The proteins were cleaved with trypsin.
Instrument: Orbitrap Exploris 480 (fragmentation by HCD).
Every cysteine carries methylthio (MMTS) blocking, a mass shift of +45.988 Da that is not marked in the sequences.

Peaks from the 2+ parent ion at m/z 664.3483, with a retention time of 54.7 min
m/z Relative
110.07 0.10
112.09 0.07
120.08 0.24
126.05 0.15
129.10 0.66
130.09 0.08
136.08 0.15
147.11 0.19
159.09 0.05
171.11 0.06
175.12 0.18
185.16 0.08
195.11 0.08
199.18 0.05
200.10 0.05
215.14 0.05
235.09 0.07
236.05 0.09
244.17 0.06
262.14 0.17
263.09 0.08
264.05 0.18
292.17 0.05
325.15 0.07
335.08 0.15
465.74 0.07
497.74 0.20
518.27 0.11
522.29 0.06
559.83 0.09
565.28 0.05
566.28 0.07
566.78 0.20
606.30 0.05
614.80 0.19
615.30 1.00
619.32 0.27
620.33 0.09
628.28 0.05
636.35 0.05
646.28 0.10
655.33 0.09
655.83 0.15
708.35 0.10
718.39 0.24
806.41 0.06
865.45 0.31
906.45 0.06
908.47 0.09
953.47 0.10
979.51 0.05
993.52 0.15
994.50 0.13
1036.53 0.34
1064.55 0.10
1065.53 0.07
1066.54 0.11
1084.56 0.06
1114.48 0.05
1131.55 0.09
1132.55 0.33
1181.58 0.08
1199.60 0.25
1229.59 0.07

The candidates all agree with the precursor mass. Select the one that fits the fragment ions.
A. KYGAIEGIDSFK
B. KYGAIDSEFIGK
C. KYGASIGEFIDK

C fits best.

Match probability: 0.99
Assigned peaks: 120.08 is immonium F; 129.10 is y1-18; 130.09 is y1-17; 136.08 is immonium Y; 147.11 is y1; 262.14 is y2; 292.17 is b2; 522.29 is y4; 620.33 is b6; 655.33 is p-18(2+); 655.83 is p-17(2+); 708.35 is y6; 806.41 is b8; 908.47 is y8; 953.47 is b9; 979.51 is y9; 1036.53 is y10; 1066.54 is b10; 1181.58 is b11; 1199.60 is y11